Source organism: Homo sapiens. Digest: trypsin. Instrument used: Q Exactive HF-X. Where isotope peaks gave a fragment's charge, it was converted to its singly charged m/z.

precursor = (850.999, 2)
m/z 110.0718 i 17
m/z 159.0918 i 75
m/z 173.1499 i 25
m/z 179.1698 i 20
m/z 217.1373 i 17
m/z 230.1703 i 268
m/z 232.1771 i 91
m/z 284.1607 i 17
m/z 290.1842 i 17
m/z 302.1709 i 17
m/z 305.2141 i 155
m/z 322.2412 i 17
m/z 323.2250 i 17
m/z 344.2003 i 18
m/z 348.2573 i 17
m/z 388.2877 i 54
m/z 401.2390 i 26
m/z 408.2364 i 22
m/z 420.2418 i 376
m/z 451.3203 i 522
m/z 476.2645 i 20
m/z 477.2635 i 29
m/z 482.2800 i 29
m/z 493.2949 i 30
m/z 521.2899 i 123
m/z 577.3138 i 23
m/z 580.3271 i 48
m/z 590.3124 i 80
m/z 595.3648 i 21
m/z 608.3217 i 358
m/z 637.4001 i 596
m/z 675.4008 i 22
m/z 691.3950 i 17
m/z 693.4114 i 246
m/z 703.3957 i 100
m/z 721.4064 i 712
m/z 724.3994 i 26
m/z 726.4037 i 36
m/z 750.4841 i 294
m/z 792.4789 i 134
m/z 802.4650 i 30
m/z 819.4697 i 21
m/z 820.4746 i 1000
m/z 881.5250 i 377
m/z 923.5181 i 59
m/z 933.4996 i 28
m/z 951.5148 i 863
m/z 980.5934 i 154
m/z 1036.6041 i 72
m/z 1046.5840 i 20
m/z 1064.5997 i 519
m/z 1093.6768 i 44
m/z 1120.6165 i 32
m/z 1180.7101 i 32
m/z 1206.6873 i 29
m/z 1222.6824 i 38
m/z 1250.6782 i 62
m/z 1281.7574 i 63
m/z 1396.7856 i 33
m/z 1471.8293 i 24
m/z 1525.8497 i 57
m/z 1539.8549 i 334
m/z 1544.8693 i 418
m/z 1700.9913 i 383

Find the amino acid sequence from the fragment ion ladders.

Precursor neutral mass is 1699.983 Da (m/z 850.999, charge state 2+).

y series (read from the C-terminus; start 19.018, water plus a proton):
y1 451.3203: +432.3025 = K(+304.21)
y2 637.4001: +186.0798 = W
y3 750.4841: +113.0840 = L/I
y4 881.5250: +131.0409 = M
y5 980.5934: +99.0684 = V
y6 1093.6768: +113.0834 = L/I
y7 1180.7101: +87.0333 = S
y8 1281.7574: +101.0473 = T
From the last y ion up to MH+: 419.23 = D with the terminal +304.21

b ladder, read from the N-terminal end, beginning with a proton (1.007):
b1 420.2418: +419.2345 = D with the terminal +304.21
b2 521.2899: +101.0481 = T
b3 608.3217: +87.0318 = S
b4 721.4064: +113.0847 = L/I
b5 820.4746: +99.0682 = V
b6 951.5148: +131.0402 = M
b7 1064.5997: +113.0849 = L/I
b8 1250.6782: +186.0785 = W
Remainder from the last b ion to MH+ minus water: 432.30 = K(+304.21)

The matching sequence is [TMTpro]-DTSLVMLWK[TMTpro], which has a calculated mass of 1699.983 Da. Note that the steps do not separate L from I.

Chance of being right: 99%
Fragment assignments: 159.0918 [W immonium], 284.1607 [int(TSL-18)], 302.1709 [int(TSL)], 305.2141 [tag ion], 344.2003 [int(LVM)], 401.2390 [int(TSLV)], 420.2418 [b1], 451.3203 [y1], 493.2949 [a2], 521.2899 [b2], 580.3271 [a3], 590.3124 [b3-18], 608.3217 [b3], 637.4001 [y2], 693.4114 [a4], 703.3957 [b4-18], 721.4064 [b4], 750.4841 [y3], 792.4789 [a5], 802.4650 [b5-18], 820.4746 [b5], 881.5250 [y4], 923.5181 [a6], 933.4996 [b6-18], 951.5148 [b6], 980.5934 [y5], 1036.6041 [a7], 1046.5840 [b7-18], 1064.5997 [b7], 1093.6768 [y6], 1180.7101 [y7], 1222.6824 [a8], 1250.6782 [b8], 1281.7574 [y8], 1700.9913 [precursor]